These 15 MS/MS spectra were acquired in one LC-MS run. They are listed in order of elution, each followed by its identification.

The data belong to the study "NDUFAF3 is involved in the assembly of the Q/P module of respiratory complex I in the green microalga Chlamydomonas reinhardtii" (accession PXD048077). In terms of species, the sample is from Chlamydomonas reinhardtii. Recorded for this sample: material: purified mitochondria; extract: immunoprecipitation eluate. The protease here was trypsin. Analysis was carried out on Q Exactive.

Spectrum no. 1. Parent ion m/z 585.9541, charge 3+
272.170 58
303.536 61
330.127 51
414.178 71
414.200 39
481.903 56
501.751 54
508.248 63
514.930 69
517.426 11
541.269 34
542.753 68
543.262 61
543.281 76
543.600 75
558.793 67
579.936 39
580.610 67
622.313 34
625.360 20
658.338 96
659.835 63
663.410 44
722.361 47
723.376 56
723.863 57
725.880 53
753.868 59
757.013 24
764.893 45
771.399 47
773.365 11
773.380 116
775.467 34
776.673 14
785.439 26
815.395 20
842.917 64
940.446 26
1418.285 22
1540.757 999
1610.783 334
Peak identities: y2 272.170, int EAE 330.127, y10 2+ 622.313, y12 2+ 722.361, y6 773.380, y15 2+ 842.917, y13 1540.757, y14-NH3 1610.783
Match: AGSPEAELLDAC(cam)RNPR (90%)
Calculated mass: 1754.8370 Da
Mass error: +2.0 ppm

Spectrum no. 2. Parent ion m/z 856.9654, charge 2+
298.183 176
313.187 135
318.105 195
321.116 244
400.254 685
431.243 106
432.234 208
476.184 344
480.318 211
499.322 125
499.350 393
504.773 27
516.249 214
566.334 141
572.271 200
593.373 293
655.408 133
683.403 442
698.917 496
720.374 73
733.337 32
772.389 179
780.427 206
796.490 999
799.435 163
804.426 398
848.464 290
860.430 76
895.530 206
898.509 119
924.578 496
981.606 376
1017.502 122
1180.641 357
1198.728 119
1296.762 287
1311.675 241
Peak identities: y4 400.254, y5 499.322, b5 516.249, y8 796.490, y9 924.578, y10 981.606
Match: GMEVVDTGKPLSVPVGK (90%)
Calculated mass: 1711.9179 Da
Mass error: -0.9 ppm

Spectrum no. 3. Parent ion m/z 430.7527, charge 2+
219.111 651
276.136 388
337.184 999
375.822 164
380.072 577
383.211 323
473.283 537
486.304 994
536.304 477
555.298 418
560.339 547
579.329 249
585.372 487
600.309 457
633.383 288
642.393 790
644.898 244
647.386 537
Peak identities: b2 219.111, b3 276.136, y4 486.304, b6-H2O 555.298, y5 585.372, y6 642.393
Match: AFGVPTIR (90%)
Calculated mass: 859.4916 Da
Mass error: -0.9 ppm

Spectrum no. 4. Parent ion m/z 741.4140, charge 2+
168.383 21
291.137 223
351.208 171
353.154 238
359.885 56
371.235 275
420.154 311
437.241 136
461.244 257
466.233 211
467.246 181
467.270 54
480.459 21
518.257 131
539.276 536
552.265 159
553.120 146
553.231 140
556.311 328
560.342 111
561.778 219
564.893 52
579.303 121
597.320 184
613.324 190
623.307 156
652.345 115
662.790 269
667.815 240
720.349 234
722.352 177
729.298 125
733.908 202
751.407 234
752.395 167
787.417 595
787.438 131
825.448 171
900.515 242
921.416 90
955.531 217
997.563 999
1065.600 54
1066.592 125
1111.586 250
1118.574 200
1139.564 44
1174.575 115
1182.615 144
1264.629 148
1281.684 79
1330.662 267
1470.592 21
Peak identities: b4 371.235, int PLPE 437.241, b5-H2O 467.270, int PLPED 552.265, y10 2+ 556.311, y7 787.417, y8 900.515, y9 997.563, y10 1111.586, b11-NH3 1118.574, y11 1182.615, y12 1281.684
Match: VTVANPLPEDVTVK (90%)
Calculated mass: 1480.8137 Da
Mass error: -0.2 ppm

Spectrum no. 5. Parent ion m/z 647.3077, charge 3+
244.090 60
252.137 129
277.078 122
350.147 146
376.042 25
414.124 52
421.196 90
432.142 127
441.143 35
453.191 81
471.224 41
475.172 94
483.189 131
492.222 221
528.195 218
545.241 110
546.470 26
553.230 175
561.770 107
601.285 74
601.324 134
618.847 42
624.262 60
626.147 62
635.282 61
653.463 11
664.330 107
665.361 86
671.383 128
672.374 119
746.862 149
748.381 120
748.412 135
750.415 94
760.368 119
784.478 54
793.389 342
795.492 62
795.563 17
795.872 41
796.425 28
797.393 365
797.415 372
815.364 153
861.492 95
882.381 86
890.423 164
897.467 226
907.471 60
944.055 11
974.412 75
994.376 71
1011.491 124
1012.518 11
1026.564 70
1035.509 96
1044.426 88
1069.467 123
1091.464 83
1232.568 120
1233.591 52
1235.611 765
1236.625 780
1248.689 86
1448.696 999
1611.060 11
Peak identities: b2 350.147, b4 492.222, y10-NH3 2+ 561.770, y14 2+ 760.368, y15 2+ 795.872, y7 797.415, y9 1011.491, b9 1044.426, y11 1236.625, y13 1448.696
Match: YWAAPDPQDVPGFHSPR (90%)
Calculated mass: 1938.9013 Da
Mass error: -0.0 ppm

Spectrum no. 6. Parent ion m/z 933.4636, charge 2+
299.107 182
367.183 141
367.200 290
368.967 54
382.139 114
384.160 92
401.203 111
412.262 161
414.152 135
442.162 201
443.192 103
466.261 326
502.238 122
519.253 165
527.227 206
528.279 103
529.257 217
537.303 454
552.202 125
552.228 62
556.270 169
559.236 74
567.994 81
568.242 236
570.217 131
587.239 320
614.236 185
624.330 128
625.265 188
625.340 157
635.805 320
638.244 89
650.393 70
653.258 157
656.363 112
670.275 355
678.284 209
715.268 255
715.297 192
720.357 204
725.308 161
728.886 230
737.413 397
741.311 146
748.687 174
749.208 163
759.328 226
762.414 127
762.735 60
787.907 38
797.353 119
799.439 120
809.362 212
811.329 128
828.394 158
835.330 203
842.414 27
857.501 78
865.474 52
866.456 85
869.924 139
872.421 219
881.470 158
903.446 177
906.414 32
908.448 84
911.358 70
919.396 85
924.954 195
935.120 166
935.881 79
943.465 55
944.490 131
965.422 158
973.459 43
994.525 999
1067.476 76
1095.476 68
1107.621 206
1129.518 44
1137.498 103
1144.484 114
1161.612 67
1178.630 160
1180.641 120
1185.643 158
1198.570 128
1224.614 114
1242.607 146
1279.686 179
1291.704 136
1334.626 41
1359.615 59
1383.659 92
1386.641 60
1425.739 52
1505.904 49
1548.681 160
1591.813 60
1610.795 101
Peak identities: y3 367.200, b5 443.192, y4 466.261, y5 537.303, b7-NH3 570.217, b7 587.239, y6 624.330, b8-H2O 670.275, y7 737.413, b9-H2O 741.311, b9 759.328, y8 865.474, b10 872.421, parent-NH3 2+ 924.954, y9 994.525, y10 1107.621, b12 1129.518, y11-NH3 1161.612, y11 1178.630, b13 1242.607, y12 1279.686, b15-NH3 1383.659, y16-H2O 1591.813
Match: GAQADGSTAIEQISAVYGK (99%)
Calculated mass: 1864.9167 Da
Mass error: -2.2 ppm

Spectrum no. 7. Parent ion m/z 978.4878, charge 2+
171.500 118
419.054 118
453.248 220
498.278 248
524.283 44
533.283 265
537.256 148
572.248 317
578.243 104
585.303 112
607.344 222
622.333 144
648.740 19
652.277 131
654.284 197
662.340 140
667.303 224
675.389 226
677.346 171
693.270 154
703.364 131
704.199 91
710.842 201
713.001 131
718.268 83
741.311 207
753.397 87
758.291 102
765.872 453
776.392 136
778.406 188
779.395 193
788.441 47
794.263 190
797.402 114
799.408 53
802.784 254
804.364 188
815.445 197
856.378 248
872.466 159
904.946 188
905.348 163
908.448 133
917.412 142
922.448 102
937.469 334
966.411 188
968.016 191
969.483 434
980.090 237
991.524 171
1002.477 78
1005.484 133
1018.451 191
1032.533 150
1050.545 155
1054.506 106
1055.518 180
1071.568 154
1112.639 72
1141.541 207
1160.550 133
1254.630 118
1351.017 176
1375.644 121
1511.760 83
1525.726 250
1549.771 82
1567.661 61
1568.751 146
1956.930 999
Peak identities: y5 533.283, y7 677.346, y16-NH3 2+ 776.392, y8 778.406, b9-H2O 797.402, parent-H2O 2+ 969.483, y10 1054.506, y11 1141.541, b12-H2O 1160.550, y12 1254.630, y15 1511.760, y16 1568.751
Match: QATSGGSLLSFETGSVEASK (90%)
Calculated mass: 1954.9484 Da
Mass error: +6.5 ppm

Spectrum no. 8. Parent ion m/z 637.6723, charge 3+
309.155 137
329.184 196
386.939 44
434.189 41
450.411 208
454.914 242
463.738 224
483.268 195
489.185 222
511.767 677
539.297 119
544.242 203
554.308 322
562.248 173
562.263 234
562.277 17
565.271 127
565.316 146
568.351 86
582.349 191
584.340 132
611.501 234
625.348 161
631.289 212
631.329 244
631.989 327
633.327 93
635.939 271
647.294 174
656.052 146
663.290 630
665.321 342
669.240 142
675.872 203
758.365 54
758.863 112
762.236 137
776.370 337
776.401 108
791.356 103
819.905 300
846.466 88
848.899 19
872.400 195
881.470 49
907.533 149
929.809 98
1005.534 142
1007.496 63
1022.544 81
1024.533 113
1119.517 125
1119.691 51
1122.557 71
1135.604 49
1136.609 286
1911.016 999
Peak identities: b4 483.268, int TEEE 489.185, b9 2+ 511.767, y4-H2O 544.242, y4 562.248, b5-NH3 565.316, parent-NH3 3+ 631.989, y5 663.290, y11 2+ 665.321, y6-H2O 758.365, y6 776.370, b9 1022.544, y9 1119.517, b10 1135.604
Match: QRPTVPIDDLLTEEER (90%)
Calculated mass: 1909.9745 Da
Mass error: +10.7 ppm

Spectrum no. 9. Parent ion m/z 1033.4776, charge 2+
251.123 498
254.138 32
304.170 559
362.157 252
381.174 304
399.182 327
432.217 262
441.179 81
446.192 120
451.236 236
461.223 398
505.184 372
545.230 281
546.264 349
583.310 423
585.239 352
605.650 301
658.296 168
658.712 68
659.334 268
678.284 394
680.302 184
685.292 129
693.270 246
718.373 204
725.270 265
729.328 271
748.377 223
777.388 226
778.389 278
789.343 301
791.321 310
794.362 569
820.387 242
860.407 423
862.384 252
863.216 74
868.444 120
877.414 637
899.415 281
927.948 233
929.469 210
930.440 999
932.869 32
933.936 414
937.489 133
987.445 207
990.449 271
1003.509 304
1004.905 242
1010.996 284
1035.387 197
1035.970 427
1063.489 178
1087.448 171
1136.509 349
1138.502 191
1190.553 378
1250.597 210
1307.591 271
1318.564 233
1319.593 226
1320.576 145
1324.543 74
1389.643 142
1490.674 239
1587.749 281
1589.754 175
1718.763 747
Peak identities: y4 432.217, b4-H2O 461.223, b6-H2O 659.334, b7 748.377, y15 2+ 794.362, b8 877.414, y9 930.440, b9-H2O 987.445, b10 1136.509, y12 1318.564, y13 1389.643, y14 1490.674, y15 1587.749, y16 1718.763
Match: TVFMPTAEQMPVC(cam)AAAGER (90%)
Calculated mass: 2064.9431 Da
Mass error: -1.2 ppm

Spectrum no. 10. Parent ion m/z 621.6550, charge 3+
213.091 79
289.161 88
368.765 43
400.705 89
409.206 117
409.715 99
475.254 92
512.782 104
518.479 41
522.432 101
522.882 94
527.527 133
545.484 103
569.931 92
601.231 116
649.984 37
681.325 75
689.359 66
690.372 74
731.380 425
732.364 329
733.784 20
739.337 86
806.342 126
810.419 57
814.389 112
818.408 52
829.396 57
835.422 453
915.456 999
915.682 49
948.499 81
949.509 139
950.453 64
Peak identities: y8-H2O 2+ 400.705, b7-H2O 2+ 409.206, y8 2+ 409.715, b6-NH3 689.359, y7 731.380, y8 818.408, b7 835.422, y9 915.456, b8 948.499
Match: RMGLFTELPSPSDVSAR (90%)
Calculated mass: 1861.9356 Da
Mass error: +4.0 ppm

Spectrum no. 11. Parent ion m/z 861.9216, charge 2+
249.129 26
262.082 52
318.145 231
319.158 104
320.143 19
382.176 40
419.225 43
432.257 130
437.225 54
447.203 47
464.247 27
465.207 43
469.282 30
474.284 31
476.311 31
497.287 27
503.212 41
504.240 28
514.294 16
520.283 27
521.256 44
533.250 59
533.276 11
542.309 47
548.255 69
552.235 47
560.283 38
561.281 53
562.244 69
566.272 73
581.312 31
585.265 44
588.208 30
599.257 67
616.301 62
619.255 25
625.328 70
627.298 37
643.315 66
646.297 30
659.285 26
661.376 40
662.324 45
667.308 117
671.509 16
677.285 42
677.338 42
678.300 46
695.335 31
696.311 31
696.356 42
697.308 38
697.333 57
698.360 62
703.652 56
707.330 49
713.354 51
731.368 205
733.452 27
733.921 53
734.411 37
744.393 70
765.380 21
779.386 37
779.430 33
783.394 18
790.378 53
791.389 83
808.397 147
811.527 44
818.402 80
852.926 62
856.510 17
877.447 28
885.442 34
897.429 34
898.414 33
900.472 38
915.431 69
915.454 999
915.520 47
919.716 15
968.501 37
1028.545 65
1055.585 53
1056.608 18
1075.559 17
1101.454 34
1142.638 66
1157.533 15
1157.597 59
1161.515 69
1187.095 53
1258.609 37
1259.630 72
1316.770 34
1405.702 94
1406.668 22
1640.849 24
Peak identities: b3 318.145, y4 432.257, b4-H2O 447.203, b5-H2O 548.255, b5 566.272, y6-H2O 616.301, b6-H2O 677.285, y7-H2O 713.354, y7 731.368, b7-CH4SO 744.393, y15-H2O 2+ 779.386, b7-H2O 790.378, b7 808.397, y8 818.402, parent-H2O 2+ 852.926, y9-H2O 897.429, y9-NH3 898.414, y9 915.454, y10 1028.545, y11 1157.597, y12 1258.609, y13 1405.702
Match: M(ox)GLFTELPSPSDVSAR (99%)
Calculated mass: 1721.8294 Da
Mass error: -0.5 ppm

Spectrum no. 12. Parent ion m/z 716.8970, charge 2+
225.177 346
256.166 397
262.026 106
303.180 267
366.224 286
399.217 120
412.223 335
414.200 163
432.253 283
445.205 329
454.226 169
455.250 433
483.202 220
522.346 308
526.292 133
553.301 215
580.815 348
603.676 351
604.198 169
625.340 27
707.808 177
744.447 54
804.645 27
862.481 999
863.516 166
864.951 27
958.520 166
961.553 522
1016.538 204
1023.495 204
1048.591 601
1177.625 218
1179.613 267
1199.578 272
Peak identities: b3 256.166, y4 432.253, b5-H2O 454.226, b6-H2O 553.301, y8 862.481, y9 961.553, y10 1048.591, y11 1177.625
Match: AALESVFPVSAVSR (90%)
Calculated mass: 1431.7722 Da
Mass error: +5.1 ppm

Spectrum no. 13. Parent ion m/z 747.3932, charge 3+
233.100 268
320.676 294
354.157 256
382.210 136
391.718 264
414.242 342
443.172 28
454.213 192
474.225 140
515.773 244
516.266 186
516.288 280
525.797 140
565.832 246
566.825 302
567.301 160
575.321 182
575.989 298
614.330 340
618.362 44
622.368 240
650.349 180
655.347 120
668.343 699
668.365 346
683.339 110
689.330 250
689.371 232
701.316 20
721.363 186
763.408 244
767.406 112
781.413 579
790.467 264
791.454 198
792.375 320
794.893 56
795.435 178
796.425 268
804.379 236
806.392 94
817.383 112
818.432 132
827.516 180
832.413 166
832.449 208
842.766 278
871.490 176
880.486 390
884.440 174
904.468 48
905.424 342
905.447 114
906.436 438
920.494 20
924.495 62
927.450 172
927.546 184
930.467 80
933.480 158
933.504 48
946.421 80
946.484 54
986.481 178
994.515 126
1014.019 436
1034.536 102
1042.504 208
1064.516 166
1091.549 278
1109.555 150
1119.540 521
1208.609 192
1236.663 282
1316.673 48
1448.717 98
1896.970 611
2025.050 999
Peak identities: b5 382.210, b8 668.343, y6 689.371, y14-H2O 2+ 721.363, b9-H2O 763.408, b9 781.413, y7 804.379, b10 880.486, y8 905.424, b11-H2O 933.504, y9-H2O 986.481, y10 1119.540, b14 1236.663
Match: LPGGGANTLVAVADVTDSAQVER (90%)
Calculated mass: 2239.1444 Da
Mass error: +5.9 ppm

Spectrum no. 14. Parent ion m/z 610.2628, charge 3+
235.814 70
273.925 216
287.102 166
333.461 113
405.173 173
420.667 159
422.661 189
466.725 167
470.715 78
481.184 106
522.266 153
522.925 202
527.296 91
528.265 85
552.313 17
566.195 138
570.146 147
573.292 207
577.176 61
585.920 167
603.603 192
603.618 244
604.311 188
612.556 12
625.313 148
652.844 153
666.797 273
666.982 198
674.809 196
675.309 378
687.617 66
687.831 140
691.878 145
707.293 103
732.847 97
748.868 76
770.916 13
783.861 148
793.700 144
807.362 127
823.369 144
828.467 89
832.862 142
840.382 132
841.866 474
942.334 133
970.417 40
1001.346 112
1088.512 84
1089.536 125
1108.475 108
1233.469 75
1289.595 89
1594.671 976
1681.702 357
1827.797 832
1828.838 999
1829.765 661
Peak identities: b4 481.184, y11 2+ 674.809, b8 1001.346, y9 1088.512, y13 1594.671, y14 1681.702
Match: FSDMMEEMC(cam)HLVATK (90%)
Calculated mass: 1827.7664 Da
Mass error: +0.1 ppm

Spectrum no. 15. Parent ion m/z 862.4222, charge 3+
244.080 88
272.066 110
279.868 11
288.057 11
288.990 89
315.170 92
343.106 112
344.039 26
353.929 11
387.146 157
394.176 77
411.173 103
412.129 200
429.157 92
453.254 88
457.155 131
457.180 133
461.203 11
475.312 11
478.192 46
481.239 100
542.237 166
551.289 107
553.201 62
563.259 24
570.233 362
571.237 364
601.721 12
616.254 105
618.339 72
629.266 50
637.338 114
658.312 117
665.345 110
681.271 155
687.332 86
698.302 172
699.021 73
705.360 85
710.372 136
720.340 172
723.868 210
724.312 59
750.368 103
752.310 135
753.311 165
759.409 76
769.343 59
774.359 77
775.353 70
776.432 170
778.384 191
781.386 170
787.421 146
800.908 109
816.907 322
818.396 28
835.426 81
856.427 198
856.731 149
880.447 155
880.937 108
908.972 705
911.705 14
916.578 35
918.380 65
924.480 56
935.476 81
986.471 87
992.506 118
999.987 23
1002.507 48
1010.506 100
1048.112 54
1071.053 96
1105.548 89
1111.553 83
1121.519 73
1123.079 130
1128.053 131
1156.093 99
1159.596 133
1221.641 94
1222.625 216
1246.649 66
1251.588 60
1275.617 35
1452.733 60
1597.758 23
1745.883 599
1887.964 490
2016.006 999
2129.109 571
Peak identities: b2 272.066, y3-H2O 315.170, b3 343.106, a4 429.157, b4 457.155, a5 542.237, y10-NH3 2+ 551.289, b5-NH3 553.201, b5 570.233, b6-NH3 681.271, b6 698.302, y13 2+ 723.868, b7-NH3 752.310, y7-NH3 759.409, b7 769.343, y7 776.432, y14 2+ 781.386, y15 2+ 816.907, parent-H2O 3+ 856.427, parent-NH3 3+ 856.731, y17 2+ 908.972, y18-H2O 2+ 935.476, y19-NH3 2+ 999.987, b11-H2O 1121.519, y11 1246.649, y16 1745.883, y18 1887.964, y19 2016.006, y20 2129.109
Match: (pyro)-QC(cam)ANLQAAIADAEQRGEMALKDAK (99%)
Calculated mass: 2584.2374 Da
Mass error: +2.9 ppm